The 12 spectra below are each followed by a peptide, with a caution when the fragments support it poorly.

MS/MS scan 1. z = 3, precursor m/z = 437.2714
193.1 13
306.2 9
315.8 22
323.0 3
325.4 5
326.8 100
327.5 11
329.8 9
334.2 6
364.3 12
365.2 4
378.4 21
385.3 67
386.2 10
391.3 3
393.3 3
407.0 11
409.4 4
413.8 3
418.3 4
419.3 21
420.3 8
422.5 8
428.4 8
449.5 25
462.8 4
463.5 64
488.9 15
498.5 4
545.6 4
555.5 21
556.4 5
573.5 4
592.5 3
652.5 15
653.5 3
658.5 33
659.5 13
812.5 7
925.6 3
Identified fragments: y3 +PLR at 385.3, y4 +L at 498.5, y5 +G at 555.5, y6 +P at 652.5, y6^2 at 326.8, y9^2 +KPV at 488.9, y10^2 +L at 545.6, y10^3 at 364.3, b2 +[Carbamidomethyl]-YL at 334.2, b5 +KPV at 658.5, b5^2 at 329.8, b6^2 +P at 378.4, b7 +G at 812.5, b7^2 at 407.0, b8 +L at 925.6, b8^2 at 463.5, a1 at 193.1, a2 at 306.2, y3 isotope at 386.2, y5 isotope at 556.4, y6 isotope at 653.5, b5 isotope at 659.5
Likeliest peptide: [Carbamidomethyl]-YLKPVPGLPLR - 0.65

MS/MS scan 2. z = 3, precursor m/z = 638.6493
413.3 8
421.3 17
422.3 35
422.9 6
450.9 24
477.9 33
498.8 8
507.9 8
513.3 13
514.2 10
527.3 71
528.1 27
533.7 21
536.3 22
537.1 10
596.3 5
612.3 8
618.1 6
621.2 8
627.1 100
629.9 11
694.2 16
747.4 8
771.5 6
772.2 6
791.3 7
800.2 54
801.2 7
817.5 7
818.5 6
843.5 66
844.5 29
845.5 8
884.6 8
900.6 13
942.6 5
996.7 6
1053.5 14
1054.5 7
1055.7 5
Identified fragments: y7 at 843.5, y7^2 at 422.3, y8 +V at 942.6, y11^2 +H[Carbamidomethyl]HI at 694.2, y13^2 +PD at 800.2, b4 at 413.3, b9^2 at 536.3, b8-H2O^2 at 477.9, b9-H2O at 1053.5, b9-H2O^2 at 527.3, y13^3 or y4 at 533.7, y7 isotope at 844.5, b9-H2O isotope at 1054.5
Likeliest peptide: EGEPDH[Carbamidomethyl]HIVPNVEKEK - 0.35; or EGEPDHH[Carbamidomethyl]IVPNVEKEK - 0.35

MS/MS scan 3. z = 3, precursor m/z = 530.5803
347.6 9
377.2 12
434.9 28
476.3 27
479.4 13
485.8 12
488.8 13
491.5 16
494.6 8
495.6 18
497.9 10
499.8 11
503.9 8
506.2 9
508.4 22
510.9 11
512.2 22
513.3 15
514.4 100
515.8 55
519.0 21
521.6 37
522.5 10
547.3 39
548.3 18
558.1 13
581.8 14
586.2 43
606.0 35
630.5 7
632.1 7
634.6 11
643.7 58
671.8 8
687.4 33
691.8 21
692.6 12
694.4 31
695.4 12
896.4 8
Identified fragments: y3 +TEK at 377.2, y4 +V at 476.3, y5 +A at 547.3, y6 +F at 694.4, y6^2 at 347.6, y9^2 +KGY at 521.6, y10^2 +E at 586.2, y11^2 +N at 643.7, b7 at 896.4, b9^2 +FA at 558.1, y6 isotope at 695.4
Likeliest peptide: [Carbamidomethyl]-C[Carbamidomethyl]SNEKGYFAVTEK - 0.55; or C[Carbamidomethyl]SNE[Carbamidomethyl]KGYFAVTEK - 0.05

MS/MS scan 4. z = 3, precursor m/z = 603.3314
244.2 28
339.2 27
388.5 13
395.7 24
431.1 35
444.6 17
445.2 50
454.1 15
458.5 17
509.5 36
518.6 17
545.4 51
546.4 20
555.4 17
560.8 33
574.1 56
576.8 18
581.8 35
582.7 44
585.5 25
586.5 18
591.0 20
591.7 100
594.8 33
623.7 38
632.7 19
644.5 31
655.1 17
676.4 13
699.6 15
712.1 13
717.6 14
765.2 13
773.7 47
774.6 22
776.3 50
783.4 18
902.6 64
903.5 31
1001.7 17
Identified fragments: no ion series assigned
Likeliest peptide: not identified

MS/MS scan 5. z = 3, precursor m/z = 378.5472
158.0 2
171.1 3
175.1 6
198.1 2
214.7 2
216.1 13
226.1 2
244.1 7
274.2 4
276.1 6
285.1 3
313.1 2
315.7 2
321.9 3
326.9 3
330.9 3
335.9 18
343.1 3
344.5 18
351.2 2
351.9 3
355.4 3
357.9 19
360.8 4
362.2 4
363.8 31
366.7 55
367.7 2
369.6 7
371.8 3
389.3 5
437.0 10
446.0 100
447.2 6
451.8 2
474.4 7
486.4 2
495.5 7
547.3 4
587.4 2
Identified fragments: y1 +R at 175.1, y2 +T at 276.1, y3 +L at 389.3, y5 +TG at 547.3, y5^2 at 274.2, y8^2 +NKT at 446.0, b2 +[Carbamidomethyl]-SV at 244.1, b5 +NKT at 587.4, b6^2 +T at 344.5, y1-NH3 at 158.0, y8-H2O^2 at 437.0, b2-H2O at 226.1, b6-H2O^2 at 335.9, a2 at 216.1
Likeliest peptide: [Carbamidomethyl]-SVNKTTGLTR - 0.70

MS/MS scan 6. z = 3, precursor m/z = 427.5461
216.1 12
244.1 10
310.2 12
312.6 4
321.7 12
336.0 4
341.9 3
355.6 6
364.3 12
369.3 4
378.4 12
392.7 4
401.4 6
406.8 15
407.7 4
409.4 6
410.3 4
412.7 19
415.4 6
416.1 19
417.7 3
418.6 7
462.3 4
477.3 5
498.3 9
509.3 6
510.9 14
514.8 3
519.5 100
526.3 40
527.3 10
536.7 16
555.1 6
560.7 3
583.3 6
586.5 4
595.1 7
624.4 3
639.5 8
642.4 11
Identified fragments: y2 +YK at 310.2, y4 +SE at 526.3, y5 +I at 639.5, y7^2 +RQ at 462.3, y8^2 +N at 519.5, b2 +[Carbamidomethyl]-DA at 244.1, b5 +NRQ at 642.4, b5^2 at 321.7, b6^2 +I at 378.4, b5-H2O at 624.4, a2 at 216.1, y4 isotope at 527.3
Likeliest peptide: [Carbamidomethyl]-DANRQISEYK - 0.60; or D[Carbamidomethyl]ANRQISEYK - 0.10

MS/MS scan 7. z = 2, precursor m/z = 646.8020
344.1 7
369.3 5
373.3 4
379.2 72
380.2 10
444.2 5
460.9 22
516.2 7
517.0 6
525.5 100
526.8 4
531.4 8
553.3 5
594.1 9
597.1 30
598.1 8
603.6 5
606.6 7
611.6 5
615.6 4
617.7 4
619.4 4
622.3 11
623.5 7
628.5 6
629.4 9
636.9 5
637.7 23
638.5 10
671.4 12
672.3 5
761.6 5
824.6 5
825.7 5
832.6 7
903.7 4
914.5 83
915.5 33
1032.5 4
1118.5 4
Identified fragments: y3 +GFR at 379.2, y6 +AGD at 622.3, y9^2 +AAR at 460.9, y10^2 +E at 525.5, b3 +[Carbamidomethyl]-ADE at 373.3, b4 +A at 444.2, b6 +AR at 671.4, b9 +AGD at 914.5, b11 +GF at 1118.5, y10-NH3 at 1032.5, parent-H2O^2 at 637.7, y3 isotope at 380.2, b6 isotope at 672.3, b9 isotope at 915.5
Likeliest peptide: [Carbamidomethyl]-ADEAARAGDGFR - 0.50; or AD[Carbamidomethyl]EAARAGDGFR - 0.20

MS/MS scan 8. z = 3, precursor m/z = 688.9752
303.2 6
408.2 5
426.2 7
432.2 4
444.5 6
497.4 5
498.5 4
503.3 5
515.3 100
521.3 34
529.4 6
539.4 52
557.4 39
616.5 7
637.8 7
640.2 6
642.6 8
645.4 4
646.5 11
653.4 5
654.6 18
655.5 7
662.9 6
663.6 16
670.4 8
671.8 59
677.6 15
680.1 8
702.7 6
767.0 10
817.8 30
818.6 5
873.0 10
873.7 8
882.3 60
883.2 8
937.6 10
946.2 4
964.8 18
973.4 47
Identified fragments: y4 at 529.4, y13^2 at 767.0, y14^2 or b14^2 at 817.8, b15-H2O^2 or y15-H2O^2 at 873.0, y15^2 or b15^2 at 882.3
Likeliest peptide: C[Propionamide]QETESNEEQSISPEKR - 0.40

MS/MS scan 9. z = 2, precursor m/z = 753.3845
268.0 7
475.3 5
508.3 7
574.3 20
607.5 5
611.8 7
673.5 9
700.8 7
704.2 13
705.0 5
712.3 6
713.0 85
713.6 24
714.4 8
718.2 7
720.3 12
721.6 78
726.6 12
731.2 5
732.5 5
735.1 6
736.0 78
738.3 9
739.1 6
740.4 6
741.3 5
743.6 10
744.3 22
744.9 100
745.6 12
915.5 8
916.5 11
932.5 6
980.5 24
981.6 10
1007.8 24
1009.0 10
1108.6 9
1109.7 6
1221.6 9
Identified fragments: y4 at 475.3, y5 +V at 574.3, y9 at 980.5, y10 +K at 1108.6, y11 +L at 1221.6, b8 at 932.5, b2-NH3 at 268.0, b4-H2O at 508.3, b6-H2O at 712.3, b8-NH3 at 915.5, parent-H2O^2 at 744.3, y9 isotope at 981.6, y10 isotope at 1109.7
Likeliest peptide: [Carbamidomethyl]-QVLKGM[Oxidation]SDVAQEK - 0.30

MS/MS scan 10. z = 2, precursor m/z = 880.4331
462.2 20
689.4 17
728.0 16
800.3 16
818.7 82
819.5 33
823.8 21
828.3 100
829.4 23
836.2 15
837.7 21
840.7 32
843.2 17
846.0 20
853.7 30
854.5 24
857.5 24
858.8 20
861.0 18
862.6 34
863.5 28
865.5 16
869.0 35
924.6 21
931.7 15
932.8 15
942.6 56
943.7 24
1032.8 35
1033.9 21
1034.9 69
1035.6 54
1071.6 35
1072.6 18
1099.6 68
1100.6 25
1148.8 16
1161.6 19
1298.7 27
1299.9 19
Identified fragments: y4 at 462.2, y6 +NL at 689.4, y10 at 1161.6, b9 at 942.6, b10 +E at 1071.6, b12 +NL at 1298.7, b9-H2O at 924.6, b9 isotope at 943.7, b10 isotope at 1072.6
Likeliest peptide: AGIEDIETLENLSLDQ - 0.90
Theoretical neutral mass: 1758.8523 Da
Precursor mass error: -0.4 ppm
Explained intensity: 20%
Peptide ends: one end was not made by the enzyme

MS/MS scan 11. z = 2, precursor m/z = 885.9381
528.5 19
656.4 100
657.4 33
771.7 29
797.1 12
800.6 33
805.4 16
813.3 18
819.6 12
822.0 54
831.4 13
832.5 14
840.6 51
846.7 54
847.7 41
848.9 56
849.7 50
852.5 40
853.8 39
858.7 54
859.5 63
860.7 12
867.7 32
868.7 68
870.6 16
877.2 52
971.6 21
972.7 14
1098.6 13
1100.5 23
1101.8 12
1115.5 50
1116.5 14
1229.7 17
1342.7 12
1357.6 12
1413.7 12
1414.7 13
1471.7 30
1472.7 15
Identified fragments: y7 at 656.4, y8 +D at 771.7, y10 +SI at 971.6, y11 +E at 1100.5, y12 +E at 1229.7, y13 +Q at 1357.6, y14 +N at 1471.7, b9 at 1115.5, b11 +AR at 1342.7, b12 +A at 1413.7, b7-NH3 at 870.6, b9-NH3 at 1098.6, a7 at 859.5, y15^2 or b6 at 800.6, parent-H2O^2 at 877.2, y7 isotope at 657.4, y10 isotope at 972.7, b9 isotope at 1116.5, b12 isotope at 1414.7, y14 isotope at 1472.7
Likeliest peptide: [Carbamidomethyl]-NKNQEESIDARAPGGK - 0.65; or NK[Carbamidomethyl]NQEESIDARAPGGK - 0.05

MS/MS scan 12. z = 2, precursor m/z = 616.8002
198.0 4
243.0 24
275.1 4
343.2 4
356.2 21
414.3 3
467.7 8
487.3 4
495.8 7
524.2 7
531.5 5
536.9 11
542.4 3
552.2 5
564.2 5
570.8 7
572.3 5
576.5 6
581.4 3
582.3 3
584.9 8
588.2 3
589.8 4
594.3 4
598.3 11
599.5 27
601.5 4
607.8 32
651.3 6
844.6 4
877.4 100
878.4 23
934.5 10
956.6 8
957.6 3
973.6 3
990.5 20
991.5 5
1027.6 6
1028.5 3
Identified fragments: y7 at 877.4, y8 +L at 990.5, y8^2 at 495.8, b2 +[Carbamidomethyl]-GQ at 243.0, b3 +L at 356.2, b5 +PE at 582.3, parent-H2O^2 at 607.8, y7 isotope at 878.4, y8 isotope at 991.5
Likeliest peptide: [Carbamidomethyl]-GQLPESELM[Oxidation]R - 0.35

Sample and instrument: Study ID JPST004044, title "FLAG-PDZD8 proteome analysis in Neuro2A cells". Organism: Mus musculus. The study identifies proteins that associate with PDZD8 in mouse neuroblastoma Neuro2A cells. FLAG-PDZD8 complexes were immunopurified from cells stably expressing FLAG-PDZD8 or a control vector, and peptides found in the control were subtracted to define PDZD8 interactors. Digestion was done with trypsin. Instrument | LTQ Orbitrap. Low-resolution MS/MS; allow 0.5 m/z on fragment masses.